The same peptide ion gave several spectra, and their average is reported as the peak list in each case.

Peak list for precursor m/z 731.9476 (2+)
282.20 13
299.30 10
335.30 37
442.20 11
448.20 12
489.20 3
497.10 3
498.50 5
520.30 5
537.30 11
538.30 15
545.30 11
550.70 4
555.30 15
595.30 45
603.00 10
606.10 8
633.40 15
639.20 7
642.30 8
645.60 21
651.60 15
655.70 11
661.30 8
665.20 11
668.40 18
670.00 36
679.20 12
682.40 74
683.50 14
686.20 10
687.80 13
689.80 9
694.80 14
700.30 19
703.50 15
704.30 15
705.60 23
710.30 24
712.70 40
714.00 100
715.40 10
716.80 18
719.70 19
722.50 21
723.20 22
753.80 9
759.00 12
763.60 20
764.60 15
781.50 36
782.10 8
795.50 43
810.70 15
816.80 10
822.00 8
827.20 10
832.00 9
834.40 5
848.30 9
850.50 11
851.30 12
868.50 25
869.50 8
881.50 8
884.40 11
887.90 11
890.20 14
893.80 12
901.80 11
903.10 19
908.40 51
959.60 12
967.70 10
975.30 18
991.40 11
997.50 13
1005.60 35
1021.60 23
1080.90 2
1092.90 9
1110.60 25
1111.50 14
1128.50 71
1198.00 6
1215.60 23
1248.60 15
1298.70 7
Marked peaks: y3 +STK 335.30 | y4 +L 448.20 | y5 +F 595.30 | y6 +S 682.40 | y7 +I 795.50 | y8 +L 908.40 | y9 +I 1021.60 | y11 +NL 1248.60 | b4 442.20 | b5 +I 555.30 | b6 +L 668.40 | b7 +I 781.50 | b8 +S 868.50 | b10 +FL 1128.50 | b11 +S 1215.60 | b5-H2O 537.30 | b5-NH3 538.30 | b8-H2O 850.50 | b9-H2O 997.50 | b10-H2O 1110.60 | b12-H2O 1298.70 | precursor-H2O++ 723.20 | y6 iso1 683.50 | b8 iso1 869.50 | b10-H2O iso1 1111.50
Shortlist: {"TLNLILISFLSTK": 0.99}
Mods: none
Calculated monoisotopic mass: 1461.8807 Da
Protein: Pre-rRNA-processing protein rix1 (rix1, P87243)
Protein's organism: Schizosaccharomyces pombe
Stretches of unproven order: T1-L2, N3-L4, T12-K13

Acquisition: Taxon: Schizosaccharomyces pombe. Acquired with CID fragmentation. Fragment tolerance: 0.5 m/z.